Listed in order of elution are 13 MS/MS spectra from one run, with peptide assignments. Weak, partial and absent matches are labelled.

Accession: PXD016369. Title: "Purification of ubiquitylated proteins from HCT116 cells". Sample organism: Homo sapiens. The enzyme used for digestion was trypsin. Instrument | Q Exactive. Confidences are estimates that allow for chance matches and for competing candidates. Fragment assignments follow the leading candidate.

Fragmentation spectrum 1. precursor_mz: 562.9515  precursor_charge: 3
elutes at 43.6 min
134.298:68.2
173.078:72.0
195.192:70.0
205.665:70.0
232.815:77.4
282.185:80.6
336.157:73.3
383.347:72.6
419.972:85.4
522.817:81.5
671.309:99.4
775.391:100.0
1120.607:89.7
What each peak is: 775.391 [y5], 671.309 [b5], 336.157 [b5(2+)]
Peptide call: ERQEQLQK[GG]EQEK (doubtful, 35%); ERQEQLQKEQEK[GG] (doubtful, 25%); anything else (tentative, 40%)

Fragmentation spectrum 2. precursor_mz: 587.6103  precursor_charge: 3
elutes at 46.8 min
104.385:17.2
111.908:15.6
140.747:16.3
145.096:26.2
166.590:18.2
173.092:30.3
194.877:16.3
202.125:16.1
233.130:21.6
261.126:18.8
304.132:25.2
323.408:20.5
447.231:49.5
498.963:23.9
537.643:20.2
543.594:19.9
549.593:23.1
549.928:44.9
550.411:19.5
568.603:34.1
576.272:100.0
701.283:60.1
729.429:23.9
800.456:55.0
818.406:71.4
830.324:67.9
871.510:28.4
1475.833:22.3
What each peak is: 447.231 [y4], 576.272 [y5 +E], 818.406 [y6 +K[GG]], 701.283 [b6], 830.324 [b7 +E]
Peptide call: RDEEGNEIK[GG]ESNAR (fairly confident, 90%)
Chemical formula: C68H113N25O30

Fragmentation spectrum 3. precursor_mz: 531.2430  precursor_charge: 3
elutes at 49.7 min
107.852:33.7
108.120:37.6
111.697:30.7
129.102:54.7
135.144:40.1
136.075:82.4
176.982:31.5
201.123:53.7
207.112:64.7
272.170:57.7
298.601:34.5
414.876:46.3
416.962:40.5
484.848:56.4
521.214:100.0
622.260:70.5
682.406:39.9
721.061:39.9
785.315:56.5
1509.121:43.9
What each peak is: 521.214 [y4], 622.260 [y5 +T], 785.315 [y6 +Y], 136.075 [imm. Y]
Peptide call: KDSK[GG]YAYTGEC[Carbamidomethyl]R (leaning, 80%); K[GG]DSKYAYTGEC[Carbamidomethyl]R (doubtful, 10%)

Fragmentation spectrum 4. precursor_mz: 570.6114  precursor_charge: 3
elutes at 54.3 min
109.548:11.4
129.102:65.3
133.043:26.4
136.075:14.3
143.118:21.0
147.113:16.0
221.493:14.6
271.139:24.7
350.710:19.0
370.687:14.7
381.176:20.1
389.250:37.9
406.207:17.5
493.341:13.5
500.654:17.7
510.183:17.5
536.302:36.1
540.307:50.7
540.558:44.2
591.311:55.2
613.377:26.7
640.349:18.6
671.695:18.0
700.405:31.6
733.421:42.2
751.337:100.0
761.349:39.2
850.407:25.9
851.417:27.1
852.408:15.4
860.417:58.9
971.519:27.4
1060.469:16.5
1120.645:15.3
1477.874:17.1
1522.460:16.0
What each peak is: 147.113 [y1 +K], 389.250 [y2 +K[GG]], 591.311 [y4 +SD], 751.337 [y5 +C[Carbamidomethyl]], 850.407 [y6 +V], 761.349 [b6], 381.176 [b6(2+)], 860.417 [b7 +V], 129.102 [y1-18], 133.043 [imm. C(cam)], 851.417 [y6 M+1]
Peptide call: TKIEEC[Carbamidomethyl]VVC[Carbamidomethyl]SDK[GG]K (confident, 99%)
Chemical formula: C69H120N20O26S2

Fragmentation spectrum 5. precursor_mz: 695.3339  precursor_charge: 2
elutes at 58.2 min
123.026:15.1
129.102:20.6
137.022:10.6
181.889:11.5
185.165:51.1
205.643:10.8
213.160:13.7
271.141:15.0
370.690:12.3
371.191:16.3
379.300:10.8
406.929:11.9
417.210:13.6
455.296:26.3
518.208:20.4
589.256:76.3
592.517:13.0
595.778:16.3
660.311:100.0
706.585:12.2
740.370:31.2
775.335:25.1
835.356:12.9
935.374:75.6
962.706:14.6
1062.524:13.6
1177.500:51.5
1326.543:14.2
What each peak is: 660.311 [y5], 775.335 [y6 +D], 935.374 [y7 +C[Carbamidomethyl]], 1177.500 [y8 +K[GG]], 589.256 [y8(2+)], 213.160 [b2 +VI], 455.296 [b3 +K[GG]], 185.165 [a2]
Peptide call: VIK[GG]C[Carbamidomethyl]DPDC[Carbamidomethyl]LR (fairly confident, 90%)
Chemical formula: C56H96N18O19S2

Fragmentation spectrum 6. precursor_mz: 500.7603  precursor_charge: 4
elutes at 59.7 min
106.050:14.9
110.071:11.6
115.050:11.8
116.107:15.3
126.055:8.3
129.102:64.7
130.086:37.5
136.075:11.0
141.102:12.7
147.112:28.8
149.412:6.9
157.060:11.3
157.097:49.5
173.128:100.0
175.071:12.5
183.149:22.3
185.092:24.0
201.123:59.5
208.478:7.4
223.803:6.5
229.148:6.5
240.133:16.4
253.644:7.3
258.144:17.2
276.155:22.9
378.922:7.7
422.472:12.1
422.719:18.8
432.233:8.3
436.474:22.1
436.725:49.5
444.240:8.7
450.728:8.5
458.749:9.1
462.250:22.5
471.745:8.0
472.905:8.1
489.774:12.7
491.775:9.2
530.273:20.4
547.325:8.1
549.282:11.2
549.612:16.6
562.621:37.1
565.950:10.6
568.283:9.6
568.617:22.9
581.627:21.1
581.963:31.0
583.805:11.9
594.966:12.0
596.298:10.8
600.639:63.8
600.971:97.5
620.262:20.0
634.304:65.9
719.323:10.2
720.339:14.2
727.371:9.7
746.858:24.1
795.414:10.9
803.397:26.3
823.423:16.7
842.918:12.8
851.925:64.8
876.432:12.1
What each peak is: 147.112 [y1 +K], 276.155 [y2 +E], 462.250 [y4 +SV], 634.304 [y6 +GD], 876.432 [y7 +K[GG]], 746.858 [y12(2+)], 803.397 [y13(2+) +I], 851.925 [y14(2+) +P], 568.283 [y14(3+)], 600.639 [y15(3+) +P], 450.728 [y15(4+)], 201.123 [b2 +IS], 129.102 [y1-18], 130.086 [y1-17], 258.144 [y2-18], 444.240 [y4-18], 842.918 [y14-18(2+)], 173.128 [a2], 600.971 [y15(3+) M+1]
Peptide call: ISPPIKEEETK[GG]GDSVEK (fairly confident, 85%); ISPPIK[GG]EEETKGDSVEK (doubtful, 15%)
Chemical formula: C85H142N22O33

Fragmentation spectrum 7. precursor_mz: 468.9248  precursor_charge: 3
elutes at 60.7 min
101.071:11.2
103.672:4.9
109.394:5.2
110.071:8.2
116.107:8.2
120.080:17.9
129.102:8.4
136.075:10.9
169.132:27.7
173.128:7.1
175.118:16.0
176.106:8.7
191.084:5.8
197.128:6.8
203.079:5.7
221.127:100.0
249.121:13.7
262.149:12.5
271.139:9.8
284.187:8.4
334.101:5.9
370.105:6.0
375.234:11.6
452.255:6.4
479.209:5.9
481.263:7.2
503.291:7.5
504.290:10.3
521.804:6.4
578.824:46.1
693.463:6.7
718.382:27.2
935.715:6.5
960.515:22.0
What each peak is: 175.118 [y1 +R], 262.149 [y2 +S], 375.234 [y3 +L], 503.291 [y4 +Q], 718.382 [y6 +SQ], 960.515 [y7 +K[GG]], 578.824 [y9(2+) +PV], 249.121 [b2 +TF], 221.127 [a2], 169.132 [int PV-28], 197.128 [int PV], 101.071 [imm. Q], 120.080 [imm. F]
Peptide call: TFPVK[GG]SQQLSR (confident, 99%)
Chemical formula: C61H101N19O19

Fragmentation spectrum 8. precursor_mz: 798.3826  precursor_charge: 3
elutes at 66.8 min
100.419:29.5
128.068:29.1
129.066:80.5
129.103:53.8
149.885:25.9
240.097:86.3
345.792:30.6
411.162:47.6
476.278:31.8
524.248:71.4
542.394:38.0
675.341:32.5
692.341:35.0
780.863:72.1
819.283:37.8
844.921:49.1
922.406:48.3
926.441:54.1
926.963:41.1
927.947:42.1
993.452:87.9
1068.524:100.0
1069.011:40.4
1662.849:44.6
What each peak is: 476.278 [y4], 922.406 [y8], 993.452 [y9 +A], 780.863 [y13(2+)], 844.921 [y14(2+) +K], 926.441 [y15(2+) +Y], 1068.524 [y18(2+) +GNI], 129.103 [y1-18], 240.097 [b2-18], 411.162 [b4-18], 524.248 [b5-18], 692.341 [b11-17(2+)]
Peptide call: EQGNIYKPNNK[GG]AMADELSEK (leaning, 80%); EQGNIYK[GG]PNNKAMADELSEK (doubtful, 10%)

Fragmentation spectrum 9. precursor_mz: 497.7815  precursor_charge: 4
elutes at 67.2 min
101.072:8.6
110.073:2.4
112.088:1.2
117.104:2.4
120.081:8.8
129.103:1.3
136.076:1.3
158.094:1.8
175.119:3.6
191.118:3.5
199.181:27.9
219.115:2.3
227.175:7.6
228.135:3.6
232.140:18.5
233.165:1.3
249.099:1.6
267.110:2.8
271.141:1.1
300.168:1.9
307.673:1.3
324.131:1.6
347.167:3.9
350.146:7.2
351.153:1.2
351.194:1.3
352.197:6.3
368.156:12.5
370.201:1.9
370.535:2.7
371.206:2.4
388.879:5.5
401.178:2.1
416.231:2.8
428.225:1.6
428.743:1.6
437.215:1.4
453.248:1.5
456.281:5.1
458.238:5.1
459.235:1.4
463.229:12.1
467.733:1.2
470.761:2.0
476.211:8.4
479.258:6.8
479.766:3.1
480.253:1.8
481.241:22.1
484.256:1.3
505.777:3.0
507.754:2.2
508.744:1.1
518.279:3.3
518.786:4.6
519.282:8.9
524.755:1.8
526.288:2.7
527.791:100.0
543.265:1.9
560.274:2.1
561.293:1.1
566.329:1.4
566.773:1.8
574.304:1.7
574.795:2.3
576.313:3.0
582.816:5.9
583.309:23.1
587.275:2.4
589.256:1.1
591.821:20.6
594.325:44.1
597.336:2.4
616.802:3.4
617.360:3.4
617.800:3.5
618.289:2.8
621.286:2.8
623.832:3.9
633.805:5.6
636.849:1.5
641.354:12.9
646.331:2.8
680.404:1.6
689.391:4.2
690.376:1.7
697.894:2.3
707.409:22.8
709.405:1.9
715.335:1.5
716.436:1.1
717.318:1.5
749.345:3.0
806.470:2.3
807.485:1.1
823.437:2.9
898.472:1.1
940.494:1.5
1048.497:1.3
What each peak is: 175.119 [y1 +R], 232.140 [y2 +G], 458.238 [y4 +PE], 307.673 [y5(2+) +R], 428.743 [y6(2+) +K[GG]], 527.791 [y8(2+) +PT], 352.197 [y8(3+)], 591.821 [y9(2+) +Q], 641.354 [y10(2+) +V], 697.894 [y11(2+) +L], 267.110 [b2 +[Acetyl]-SH], 368.156 [b3 +T], 481.241 [b4 +I], 594.325 [b5 +L], 707.409 [b6 +L], 806.470 [b7 +V], 158.094 [y1-17], 940.494 [y7-17], 518.786 [y8-18(2+)], 519.282 [y8-17(2+)], 582.816 [y9-18(2+)], 583.309 [y9-17(2+)], 249.099 [b2-18], 350.146 [b3-18], 463.229 [b4-18], 576.313 [b5-18], 689.391 [b6-18], 453.248 [a4], 566.329 [a5], 199.181 [int IL-28], 227.175 [int IL], 228.135 [int VQ], 823.437 [int PTK[GG]RPE], 101.072 [imm. Q], 110.073 [imm. H], 112.088 [imm. R-17]
Peptide call: [Acetyl]-SHTILLVQPTK[GG]RPEGR (confident, 99%)
Chemical formula: C86H146N28O26

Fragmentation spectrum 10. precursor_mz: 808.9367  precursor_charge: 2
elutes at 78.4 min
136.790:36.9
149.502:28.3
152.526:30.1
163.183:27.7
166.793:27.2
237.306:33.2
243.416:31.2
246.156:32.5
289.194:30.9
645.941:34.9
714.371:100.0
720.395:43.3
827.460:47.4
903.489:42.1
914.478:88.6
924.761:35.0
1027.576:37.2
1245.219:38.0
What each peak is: 246.156 [y2 +AR], 714.371 [y6], 827.460 [y7 +L], 914.478 [y8 +S], 1027.576 [y9 +L], 903.489 [b7]
Peptide call: LSK[GG]M[Oxidation]LSLPEELAR (fairly confident, 90%)
Chemical formula: C69H121N19O23S

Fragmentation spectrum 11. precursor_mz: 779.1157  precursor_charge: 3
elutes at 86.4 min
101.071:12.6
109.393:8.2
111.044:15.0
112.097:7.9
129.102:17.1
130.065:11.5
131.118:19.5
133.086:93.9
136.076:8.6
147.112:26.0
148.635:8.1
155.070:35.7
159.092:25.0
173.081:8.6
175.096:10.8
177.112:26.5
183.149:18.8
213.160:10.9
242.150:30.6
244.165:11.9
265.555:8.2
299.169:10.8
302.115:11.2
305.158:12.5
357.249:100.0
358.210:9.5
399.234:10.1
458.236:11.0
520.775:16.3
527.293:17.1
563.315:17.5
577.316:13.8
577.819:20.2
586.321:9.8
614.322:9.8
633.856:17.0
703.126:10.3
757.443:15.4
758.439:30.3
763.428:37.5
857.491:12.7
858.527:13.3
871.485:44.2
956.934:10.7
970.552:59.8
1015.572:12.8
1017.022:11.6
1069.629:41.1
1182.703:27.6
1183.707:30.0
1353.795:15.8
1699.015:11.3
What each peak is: 147.112 [y1 +K], 357.249 [y3 +PI], 757.443 [y7], 871.485 [y8 +N], 970.552 [y9 +V], 1069.629 [y10 +V], 1182.703 [y11 +I], 242.150 [b2 +LQ], 520.775 [b9(2+)], 577.316 [b10(2+) +I], 633.856 [b11(2+) +I], 129.102 [y1-18], 299.169 [int QGI], 399.234 [int K[GG]GV], 458.236 [int SQK[GG]], 527.293 [int QK[GG]GV], 101.071 [imm. Q], 1183.707 [y11 M+1]
Peptide call: LQSQK[GG]GVQGIIVVNTEGIPIK (fairly confident, 90%)
Chemical formula: C103H179N29O32

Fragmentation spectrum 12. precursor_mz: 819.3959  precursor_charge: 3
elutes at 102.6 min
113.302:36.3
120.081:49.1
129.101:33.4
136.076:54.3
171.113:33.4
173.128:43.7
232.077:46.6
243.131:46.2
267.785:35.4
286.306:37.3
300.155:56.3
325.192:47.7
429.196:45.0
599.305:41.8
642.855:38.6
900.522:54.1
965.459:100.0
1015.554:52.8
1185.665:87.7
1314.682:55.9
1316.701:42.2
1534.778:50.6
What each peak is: 900.522 [y7], 1015.554 [y8 +D], 1185.665 [y10 +GI], 1314.682 [y11 +E], 1534.778 [y13 +GY], 300.155 [b3 +ADI], 429.196 [b4 +E], 599.305 [b6 +VA], 171.113 [int VA], 243.131 [int IE], 136.076 [imm. Y]
Peptide call: ADIEVAC[Carbamidomethyl]YGYEGIDAVK[GG]EALR (fairly confident, 90%)
Chemical formula: C106H166N28O37S

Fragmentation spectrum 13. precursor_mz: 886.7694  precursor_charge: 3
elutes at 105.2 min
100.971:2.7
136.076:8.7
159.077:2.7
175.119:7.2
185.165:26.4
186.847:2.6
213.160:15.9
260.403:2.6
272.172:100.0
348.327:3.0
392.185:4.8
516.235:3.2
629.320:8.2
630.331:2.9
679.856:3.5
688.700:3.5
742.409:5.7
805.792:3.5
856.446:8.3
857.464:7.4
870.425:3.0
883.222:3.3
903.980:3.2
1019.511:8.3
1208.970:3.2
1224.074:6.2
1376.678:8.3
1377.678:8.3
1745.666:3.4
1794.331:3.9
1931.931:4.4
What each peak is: 175.119 [y1 +R], 272.172 [y2 +P], 629.320 [y5 +ELD], 742.409 [y6 +I], 856.446 [y7 +N], 1019.511 [y8 +Y], 1376.678 [y10 +DK[GG]], 213.160 [b2 +VL], 185.165 [a2], 159.077 [int GT], 136.076 [imm. Y], 1377.678 [y10 M+1]
Peptide call: VLGTEDLYDYIDK[GG]YNIELDPR (fairly confident, 90%)
Chemical formula: C119H180N28O41